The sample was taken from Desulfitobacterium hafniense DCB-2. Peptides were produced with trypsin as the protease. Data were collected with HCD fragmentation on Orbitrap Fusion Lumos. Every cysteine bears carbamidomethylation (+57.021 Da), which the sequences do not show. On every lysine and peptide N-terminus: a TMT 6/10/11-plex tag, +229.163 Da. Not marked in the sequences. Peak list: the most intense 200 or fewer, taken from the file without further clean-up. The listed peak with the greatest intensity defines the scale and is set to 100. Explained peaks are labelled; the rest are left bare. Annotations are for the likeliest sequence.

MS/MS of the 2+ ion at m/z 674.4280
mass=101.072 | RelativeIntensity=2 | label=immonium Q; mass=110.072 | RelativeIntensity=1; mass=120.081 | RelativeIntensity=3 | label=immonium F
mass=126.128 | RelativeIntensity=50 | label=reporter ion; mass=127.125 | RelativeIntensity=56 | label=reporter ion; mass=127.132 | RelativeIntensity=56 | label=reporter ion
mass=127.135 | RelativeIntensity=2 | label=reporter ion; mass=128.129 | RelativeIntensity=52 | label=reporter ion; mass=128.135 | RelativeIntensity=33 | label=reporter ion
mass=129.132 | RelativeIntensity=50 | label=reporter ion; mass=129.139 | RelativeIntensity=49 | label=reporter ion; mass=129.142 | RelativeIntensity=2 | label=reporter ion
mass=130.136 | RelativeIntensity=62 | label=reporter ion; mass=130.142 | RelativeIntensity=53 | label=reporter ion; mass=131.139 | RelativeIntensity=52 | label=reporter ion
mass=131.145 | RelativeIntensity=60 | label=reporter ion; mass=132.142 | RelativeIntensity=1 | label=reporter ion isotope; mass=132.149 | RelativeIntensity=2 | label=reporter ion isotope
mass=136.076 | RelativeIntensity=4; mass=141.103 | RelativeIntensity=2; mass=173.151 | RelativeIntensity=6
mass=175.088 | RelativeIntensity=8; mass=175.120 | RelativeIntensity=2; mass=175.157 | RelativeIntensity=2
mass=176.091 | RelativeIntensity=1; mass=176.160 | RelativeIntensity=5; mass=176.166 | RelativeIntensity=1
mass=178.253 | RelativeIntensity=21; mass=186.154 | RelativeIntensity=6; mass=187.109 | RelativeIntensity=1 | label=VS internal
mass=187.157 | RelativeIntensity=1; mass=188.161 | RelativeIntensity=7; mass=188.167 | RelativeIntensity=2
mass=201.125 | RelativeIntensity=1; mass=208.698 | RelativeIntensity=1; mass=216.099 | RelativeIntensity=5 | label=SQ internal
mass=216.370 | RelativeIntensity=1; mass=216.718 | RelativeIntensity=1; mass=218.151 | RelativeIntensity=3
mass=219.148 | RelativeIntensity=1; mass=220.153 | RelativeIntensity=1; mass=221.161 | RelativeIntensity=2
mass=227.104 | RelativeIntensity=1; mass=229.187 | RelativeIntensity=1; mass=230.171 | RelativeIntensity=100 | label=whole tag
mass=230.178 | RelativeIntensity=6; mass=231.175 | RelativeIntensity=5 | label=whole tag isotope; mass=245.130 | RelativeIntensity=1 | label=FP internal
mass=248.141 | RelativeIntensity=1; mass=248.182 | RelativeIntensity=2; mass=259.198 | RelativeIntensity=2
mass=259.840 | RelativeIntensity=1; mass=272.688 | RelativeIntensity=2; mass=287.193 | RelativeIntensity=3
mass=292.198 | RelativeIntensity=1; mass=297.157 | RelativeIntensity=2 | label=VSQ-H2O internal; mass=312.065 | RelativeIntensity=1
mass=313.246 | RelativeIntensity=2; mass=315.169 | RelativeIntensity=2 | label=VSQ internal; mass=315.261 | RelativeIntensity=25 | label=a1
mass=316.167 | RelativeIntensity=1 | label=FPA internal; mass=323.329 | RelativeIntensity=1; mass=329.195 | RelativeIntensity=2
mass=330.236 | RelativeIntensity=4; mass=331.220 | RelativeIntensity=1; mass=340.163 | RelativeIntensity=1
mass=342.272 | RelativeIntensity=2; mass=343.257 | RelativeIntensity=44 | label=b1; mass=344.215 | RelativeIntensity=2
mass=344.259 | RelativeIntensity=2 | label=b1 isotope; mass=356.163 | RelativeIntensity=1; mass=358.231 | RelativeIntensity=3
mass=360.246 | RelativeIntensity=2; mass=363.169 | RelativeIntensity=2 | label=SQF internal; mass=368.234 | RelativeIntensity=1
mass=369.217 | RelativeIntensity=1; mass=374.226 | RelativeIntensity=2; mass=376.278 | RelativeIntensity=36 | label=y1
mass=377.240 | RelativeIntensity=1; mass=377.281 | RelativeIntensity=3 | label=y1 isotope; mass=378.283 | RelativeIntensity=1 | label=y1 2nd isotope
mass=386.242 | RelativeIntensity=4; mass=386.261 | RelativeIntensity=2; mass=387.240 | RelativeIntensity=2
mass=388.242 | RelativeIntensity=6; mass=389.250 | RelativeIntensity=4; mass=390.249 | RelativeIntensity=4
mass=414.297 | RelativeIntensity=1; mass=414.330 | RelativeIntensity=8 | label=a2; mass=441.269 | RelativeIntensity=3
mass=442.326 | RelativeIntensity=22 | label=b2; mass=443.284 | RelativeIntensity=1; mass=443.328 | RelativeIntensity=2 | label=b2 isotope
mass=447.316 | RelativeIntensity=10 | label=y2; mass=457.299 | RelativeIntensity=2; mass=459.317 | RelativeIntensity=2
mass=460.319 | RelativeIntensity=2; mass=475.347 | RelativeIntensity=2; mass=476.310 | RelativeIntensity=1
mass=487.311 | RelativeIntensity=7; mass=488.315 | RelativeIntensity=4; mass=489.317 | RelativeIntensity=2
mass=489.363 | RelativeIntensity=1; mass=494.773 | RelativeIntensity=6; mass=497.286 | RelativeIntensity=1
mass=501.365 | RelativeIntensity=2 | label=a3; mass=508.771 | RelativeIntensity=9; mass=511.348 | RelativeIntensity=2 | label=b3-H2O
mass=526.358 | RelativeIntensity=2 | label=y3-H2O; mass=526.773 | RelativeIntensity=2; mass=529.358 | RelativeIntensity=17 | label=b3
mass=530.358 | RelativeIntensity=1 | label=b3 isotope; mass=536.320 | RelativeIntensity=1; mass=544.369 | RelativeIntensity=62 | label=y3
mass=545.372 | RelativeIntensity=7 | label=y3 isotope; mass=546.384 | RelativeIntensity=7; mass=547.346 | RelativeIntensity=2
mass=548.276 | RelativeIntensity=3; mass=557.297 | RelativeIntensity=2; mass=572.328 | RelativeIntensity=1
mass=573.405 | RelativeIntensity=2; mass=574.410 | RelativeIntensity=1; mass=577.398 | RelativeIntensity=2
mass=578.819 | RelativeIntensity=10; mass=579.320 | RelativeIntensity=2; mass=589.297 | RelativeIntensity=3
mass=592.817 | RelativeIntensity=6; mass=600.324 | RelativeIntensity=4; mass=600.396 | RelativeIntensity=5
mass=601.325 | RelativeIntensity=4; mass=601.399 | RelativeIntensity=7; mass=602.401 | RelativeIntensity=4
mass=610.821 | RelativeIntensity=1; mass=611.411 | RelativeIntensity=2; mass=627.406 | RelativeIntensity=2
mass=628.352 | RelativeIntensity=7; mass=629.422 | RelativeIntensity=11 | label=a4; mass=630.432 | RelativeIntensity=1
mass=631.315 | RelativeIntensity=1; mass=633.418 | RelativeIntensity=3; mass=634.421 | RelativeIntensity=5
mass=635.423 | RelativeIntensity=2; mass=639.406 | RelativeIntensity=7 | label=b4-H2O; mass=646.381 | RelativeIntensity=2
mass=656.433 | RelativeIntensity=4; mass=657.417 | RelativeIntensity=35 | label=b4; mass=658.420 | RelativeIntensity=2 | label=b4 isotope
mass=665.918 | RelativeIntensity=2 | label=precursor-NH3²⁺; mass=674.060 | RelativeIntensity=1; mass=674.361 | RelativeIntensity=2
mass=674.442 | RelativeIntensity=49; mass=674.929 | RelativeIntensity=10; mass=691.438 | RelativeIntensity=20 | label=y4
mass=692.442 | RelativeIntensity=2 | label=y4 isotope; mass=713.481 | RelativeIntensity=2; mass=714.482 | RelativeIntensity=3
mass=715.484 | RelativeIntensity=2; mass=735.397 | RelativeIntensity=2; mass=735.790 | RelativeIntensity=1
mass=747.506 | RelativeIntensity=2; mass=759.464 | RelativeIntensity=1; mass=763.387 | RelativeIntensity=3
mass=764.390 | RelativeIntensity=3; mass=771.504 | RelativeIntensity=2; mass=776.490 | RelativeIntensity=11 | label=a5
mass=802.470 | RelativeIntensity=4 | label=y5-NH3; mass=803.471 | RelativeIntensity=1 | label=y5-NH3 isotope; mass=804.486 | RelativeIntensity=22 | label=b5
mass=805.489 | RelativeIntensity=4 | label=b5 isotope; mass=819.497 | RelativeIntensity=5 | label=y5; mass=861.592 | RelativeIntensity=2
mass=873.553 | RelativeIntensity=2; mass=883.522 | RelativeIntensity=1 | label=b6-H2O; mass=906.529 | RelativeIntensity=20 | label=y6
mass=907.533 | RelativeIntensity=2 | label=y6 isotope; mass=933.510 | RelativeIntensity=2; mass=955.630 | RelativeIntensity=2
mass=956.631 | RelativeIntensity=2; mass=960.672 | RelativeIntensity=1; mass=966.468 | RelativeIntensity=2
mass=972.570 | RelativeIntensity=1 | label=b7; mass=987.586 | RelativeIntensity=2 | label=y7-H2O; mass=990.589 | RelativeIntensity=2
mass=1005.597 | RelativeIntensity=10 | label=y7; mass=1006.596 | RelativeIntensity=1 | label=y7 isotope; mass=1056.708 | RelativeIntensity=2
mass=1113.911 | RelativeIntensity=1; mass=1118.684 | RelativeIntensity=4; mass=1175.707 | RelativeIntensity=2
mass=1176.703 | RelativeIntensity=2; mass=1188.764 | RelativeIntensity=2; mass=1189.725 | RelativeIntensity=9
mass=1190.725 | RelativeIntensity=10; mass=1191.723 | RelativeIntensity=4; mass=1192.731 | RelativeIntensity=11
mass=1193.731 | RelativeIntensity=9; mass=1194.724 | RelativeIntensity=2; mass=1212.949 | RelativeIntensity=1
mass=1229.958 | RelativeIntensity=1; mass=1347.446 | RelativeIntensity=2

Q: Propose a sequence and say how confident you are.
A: LVSQFPAK, firm

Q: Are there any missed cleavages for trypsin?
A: Missed sites: 0.

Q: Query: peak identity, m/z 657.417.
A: m/z 657.417 is assigned as b4, that is, the first 4 residues (LVSQ), charge 1+.